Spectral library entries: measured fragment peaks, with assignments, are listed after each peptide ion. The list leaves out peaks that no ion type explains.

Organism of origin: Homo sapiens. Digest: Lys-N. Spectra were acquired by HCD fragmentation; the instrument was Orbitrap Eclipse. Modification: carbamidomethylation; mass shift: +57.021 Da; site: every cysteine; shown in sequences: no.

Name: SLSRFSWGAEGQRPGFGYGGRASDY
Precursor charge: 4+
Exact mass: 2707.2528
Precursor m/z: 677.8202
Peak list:
(120.08, 273) imm. F;
(129.07, 72) internal GA;
(136.08, 433) imm. Y;
(159.09, 364) imm. W;
(173.13, 687) a2;
(182.08, 121) y1;
(201.12, 115) b2;
(444.26, 91) b4;
(444.69, 63) y8^2;
(452.22, 111) b8-H2O^2;
(660.34, 173) b6-H2O;
(661.34, 78) b6-NH3;
(701.83, 111) y13^2;
(725.32, 454) y7;
(765.86, 135) y14^2;
(794.37, 999) y15^2;
(836.72, 631) y23^3;
(849.88, 138) y16-H2O^2;
(858.89, 698) y16^2;
(864.44, 170) b7;
(894.40, 313) y17^2;
(903.44, 110) b8-H2O;
(904.45, 125) b8-H2O+i;
(910.95, 245) b17^2;
(921.46, 390) b8;
(922.92, 616) y18^2;
(945.40, 128) y9;
(992.49, 198) b9;
(1246.53, 113) y12
How sure: 99%